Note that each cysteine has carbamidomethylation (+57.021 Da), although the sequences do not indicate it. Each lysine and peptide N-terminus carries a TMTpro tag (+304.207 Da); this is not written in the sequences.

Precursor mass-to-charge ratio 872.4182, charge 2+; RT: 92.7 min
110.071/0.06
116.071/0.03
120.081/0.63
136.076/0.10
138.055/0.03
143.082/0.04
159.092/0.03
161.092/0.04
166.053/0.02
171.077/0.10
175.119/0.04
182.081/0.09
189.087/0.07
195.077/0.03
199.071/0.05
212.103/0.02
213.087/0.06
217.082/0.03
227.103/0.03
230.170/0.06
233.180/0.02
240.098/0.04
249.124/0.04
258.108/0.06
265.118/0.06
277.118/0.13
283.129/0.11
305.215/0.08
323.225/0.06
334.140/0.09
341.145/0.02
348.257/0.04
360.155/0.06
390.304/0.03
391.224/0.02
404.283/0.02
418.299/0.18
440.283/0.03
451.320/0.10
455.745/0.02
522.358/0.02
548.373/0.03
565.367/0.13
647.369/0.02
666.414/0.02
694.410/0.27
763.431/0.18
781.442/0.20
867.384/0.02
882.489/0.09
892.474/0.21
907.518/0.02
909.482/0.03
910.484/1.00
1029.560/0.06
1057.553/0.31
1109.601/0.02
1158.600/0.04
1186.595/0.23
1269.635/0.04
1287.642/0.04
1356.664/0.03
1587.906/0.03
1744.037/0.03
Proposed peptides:
1. LFESEFETSSTY (confidence 99%)
Mods: only the fixed ones; Share of listed intensity explained: 78%; Protein match: Dmx-like 2 (Dmxl2, F1M3W5); Measured neutral mass: 1742.822 Da; Cleavage: one end was not made by the enzyme; Residues the ladder does not order: none
Fragment ions: [(120.081, "F immonium"), (136.076, "Y immonium"), (161.092, "int. TS-28"), (171.077, "int. TS-18"), (182.081, "y1"), (189.087, "int. TS"), (199.071, "int. ES-18"), (217.082, "int. ES"), (249.124, "int. FE-28"), (265.118, "y2-18"), (277.118, "int. FE"), (283.129, "y2"), (305.215, "tag ion"), (390.304, "a1"), (418.299, "b1"), (565.367, "b2"), (666.414, "a3"), (694.410, "b3"), (763.431, "b4-18"), (781.442, "b4"), (882.489, "a5"), (892.474, "b5-18"), (910.484, "b5"), (1029.560, "a6"), (1057.553, "b6"), (1158.600, "a7"), (1186.595, "b7"), (1269.635, "b8-18"), (1287.642, "b8"), (1356.664, "b9-18")]

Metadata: Sample source (organism): Rattus norvegicus. The sample: material: hippocampus; time: young adult (8 weeks old at start); tmt mix: ethanol gavage and water gavage rats; fraction: 19. Proteins were cut into peptides with trypsin. MS instrument: Q Exactive HF.